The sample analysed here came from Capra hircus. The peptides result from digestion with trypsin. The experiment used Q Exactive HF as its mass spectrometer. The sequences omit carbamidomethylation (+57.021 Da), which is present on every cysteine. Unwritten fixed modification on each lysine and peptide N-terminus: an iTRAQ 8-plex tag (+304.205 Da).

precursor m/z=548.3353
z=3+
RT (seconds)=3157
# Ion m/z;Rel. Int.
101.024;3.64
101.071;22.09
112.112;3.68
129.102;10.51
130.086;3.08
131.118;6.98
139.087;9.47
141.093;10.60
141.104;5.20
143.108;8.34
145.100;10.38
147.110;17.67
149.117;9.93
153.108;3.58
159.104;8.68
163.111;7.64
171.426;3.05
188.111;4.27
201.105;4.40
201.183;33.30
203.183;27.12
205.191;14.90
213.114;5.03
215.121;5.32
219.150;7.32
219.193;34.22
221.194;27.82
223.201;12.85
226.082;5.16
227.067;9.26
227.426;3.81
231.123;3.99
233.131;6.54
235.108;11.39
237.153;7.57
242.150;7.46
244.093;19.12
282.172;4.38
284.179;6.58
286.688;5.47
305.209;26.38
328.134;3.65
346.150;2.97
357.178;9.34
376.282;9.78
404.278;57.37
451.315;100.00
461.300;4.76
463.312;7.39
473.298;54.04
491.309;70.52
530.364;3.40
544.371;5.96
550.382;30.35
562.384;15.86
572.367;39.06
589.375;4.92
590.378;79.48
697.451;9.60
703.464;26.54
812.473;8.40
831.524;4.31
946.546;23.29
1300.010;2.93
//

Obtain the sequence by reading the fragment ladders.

The 3+ precursor at m/z 548.3353 corresponds to a neutral mass of 1641.984 Da.

Reading the y ions from the C-terminus, with water plus a proton (19.018) as the start:
y1 451.315: +432.297 = K(+304.21)
y2 550.382: +99.067 = V
y3 697.451: +147.069 = F
y4 812.473: +115.022 = D
MH+ minus the last y ion: 830.52 = an unread stretch

b series, N-terminal residue first, counted from a proton (1.007):
b1 404.278: +403.271 = V with the terminal +304.21
b2 491.309: +87.031 = S
b3 590.378: +99.069 = V
b4 703.464: +113.086 = L/I
b5 831.524: +128.060 = Q
b6 946.546: +115.022 = D
From the last b ion to the whole peptide (MH+ - H2O): 678.43 = an unread stretch

Matched to VSVIQDFVK, 1641.992 Da calc. These steps cannot tell L from I.

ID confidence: 99%
Explained peaks: y1 451.315, b3 590.378, b2 491.309, b1 404.278, b2-H2O 473.298, b3-H2O 572.367, y2 550.382, b4 703.464, cleaved tag 305.209, b6 946.546, imm Q 101.071, int. QD 244.093, a3 562.384, a1 376.282, y3 697.451, y4 812.473, int. IQ 242.150, a2 463.312, b5 831.524